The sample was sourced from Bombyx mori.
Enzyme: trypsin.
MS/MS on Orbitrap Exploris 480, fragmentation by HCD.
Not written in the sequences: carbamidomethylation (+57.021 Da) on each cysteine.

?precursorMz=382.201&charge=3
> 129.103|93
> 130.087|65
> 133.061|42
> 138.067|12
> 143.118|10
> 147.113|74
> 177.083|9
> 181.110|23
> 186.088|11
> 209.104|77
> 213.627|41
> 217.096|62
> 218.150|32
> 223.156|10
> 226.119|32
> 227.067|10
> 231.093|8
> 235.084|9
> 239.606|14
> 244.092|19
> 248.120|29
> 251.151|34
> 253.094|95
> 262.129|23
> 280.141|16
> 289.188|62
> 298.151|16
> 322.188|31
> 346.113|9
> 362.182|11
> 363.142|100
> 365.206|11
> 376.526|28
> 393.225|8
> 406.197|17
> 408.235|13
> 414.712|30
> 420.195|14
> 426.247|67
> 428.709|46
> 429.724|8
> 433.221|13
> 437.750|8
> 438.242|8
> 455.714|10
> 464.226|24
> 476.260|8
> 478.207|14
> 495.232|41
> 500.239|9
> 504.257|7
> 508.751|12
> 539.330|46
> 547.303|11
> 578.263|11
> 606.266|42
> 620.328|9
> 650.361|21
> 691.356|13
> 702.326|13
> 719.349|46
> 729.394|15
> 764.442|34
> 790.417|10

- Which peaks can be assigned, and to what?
  147.113 = y1 | 218.150 = y2 | 289.188 = y3 | 426.247 = y4 | 213.627 = y4++ | 539.330 = y5 | 764.442 = y7 | 253.094 = b2 | 478.207 = b4 | 239.606 = b4++ | 606.266 = b5 | 719.349 = b6 | 428.709 = b7++ | 464.226 = b8++ | 129.103 = y1-H2O | 130.087 = y1-NH3 | 408.235 = y4-H2O | 650.361 = y6-NH3 | 438.242 = y8-NH3++ | 235.084 = b2-H2O | 363.142 = b3-H2O | 231.093 = b4-NH3++ | 702.326 = b6-NH3 | 420.195 = b7-NH3++ | 455.714 = b8-NH3++ | 691.356 = a6 | 376.526 = parent-NH3+++ | 181.110 = int(HA-CO) | 209.104 = int(HA) | 223.156 = int(LH-CO) | 226.119 = int(QP) | 244.092 = int(DQ) | 251.151 = int(LH) | 280.141 = int(HAA) | 322.188 = int(LHA) | 393.225 = int(LHAA) | 476.260 = int(PQLH) | 547.303 = int(PQLHA)

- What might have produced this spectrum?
  HDQPQLHAAK (0.99)